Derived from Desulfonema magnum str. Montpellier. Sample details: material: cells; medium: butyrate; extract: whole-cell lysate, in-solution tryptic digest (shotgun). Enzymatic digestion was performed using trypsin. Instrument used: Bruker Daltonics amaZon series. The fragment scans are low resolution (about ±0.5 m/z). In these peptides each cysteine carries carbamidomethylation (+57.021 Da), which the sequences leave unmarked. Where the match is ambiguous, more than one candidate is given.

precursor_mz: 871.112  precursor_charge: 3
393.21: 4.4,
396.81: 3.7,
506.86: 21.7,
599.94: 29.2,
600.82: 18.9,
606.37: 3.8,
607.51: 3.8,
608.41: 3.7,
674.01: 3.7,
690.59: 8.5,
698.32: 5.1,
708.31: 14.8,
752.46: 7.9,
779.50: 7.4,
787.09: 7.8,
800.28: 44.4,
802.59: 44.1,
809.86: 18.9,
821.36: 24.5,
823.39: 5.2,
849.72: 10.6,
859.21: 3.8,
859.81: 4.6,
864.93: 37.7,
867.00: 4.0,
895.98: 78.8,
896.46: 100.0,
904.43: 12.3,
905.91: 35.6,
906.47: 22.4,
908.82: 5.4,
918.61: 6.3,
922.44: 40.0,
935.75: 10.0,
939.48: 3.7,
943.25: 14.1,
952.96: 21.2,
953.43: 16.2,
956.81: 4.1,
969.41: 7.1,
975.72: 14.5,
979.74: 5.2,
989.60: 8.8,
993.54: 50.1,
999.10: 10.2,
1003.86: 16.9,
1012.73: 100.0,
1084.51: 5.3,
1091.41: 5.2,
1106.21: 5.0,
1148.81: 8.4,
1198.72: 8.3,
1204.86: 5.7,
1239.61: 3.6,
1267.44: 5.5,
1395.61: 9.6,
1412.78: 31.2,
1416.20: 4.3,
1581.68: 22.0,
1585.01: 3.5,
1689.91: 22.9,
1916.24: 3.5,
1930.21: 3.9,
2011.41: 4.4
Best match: GVCEDFLTADGTFWPIPVTLSASK
Probability correct: 90%
Bonds covered: 9 of 23
From protein: sulfate adenylyltransferase (sat, A0A975BU56)
Residues: 68-91
Taxon: Desulfonema magnum
Neutral mass: 2610.314 Da
Stretches of unproven order: G1-F6, G11-F13, P15-I16, P17-V18, T19-K24
Assignments: 506.86: y10++, 599.94: y11++, 606.37: y6, 698.32: b13-H2O++, 708.31: b6, 752.46: y14++, 800.28: b14++, 802.59: y8, 809.86: y15++, 821.36: b7, 864.93: precursor-H2O+++, 895.98: y17++, 904.43: b8-H2O, 922.44: b8, 952.96: y18++, 993.54: b9, 1003.86: b18++, 1012.73: y10, 1198.72: y11, 1395.61: b13-H2O, 1581.68: b14-H2O, 1689.91: y16